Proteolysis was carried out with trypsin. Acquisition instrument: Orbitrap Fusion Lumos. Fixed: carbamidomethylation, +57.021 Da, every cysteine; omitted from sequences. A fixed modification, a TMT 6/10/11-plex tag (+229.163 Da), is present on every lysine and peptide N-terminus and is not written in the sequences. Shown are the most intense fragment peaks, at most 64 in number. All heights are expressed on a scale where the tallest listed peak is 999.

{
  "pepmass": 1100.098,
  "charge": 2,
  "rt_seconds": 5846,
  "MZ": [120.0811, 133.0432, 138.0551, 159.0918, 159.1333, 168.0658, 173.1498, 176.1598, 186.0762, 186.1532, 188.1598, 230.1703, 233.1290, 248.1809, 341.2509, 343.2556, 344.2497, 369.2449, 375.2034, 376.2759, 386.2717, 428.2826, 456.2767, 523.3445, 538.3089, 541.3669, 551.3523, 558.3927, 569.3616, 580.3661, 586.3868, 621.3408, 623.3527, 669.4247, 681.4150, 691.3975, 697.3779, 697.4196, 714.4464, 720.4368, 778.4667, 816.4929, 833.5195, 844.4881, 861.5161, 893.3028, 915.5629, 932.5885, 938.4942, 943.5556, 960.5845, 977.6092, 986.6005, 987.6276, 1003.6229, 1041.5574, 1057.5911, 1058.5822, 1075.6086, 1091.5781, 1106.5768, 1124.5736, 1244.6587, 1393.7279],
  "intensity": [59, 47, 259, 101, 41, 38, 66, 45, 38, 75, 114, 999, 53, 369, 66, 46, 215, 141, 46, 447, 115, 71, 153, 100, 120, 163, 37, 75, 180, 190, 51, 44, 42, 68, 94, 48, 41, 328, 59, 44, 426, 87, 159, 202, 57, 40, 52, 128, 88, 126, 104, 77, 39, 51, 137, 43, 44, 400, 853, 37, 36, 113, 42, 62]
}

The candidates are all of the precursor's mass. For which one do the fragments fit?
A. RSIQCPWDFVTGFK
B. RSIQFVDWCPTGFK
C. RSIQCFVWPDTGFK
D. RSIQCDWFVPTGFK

Candidate B, RSIQFVDWCPTGFK. Matched b and y ions per candidate: 7 for A, 14 for B, 7 for C and 8 for D.

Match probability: 0.99
Peak identities: 376.2759 [y1], 523.3445 [y2], 580.3661 [y3], 681.4150 [y4], 778.4667 [y5], 938.4942 [y6], 1124.5736 [y7], 386.2717 [b1], 586.3868 [b3], 714.4464 [b4], 861.5161 [b5], 960.5845 [b6], 1075.6086 [b7], 538.3089 [b7++], 456.2767 [b2-NH3], 569.3616 [b3-NH3], 697.4196 [b4-NH3], 844.4881 [b5-NH3], 943.5556 [b6-NH3], 1057.5911 [b7-H2O], 1058.5822 [b7-NH3], 1244.6587 [b8-NH3], 558.3927 [a3], 833.5195 [a5], 932.5885 [a6], 1091.5781 [p-NH3++], 375.2034 [internal-QFV], 120.0811 [Imm-F], 133.0432 [Imm-C(cam)], 159.0918 [Imm-W], 230.1703 [intact tag]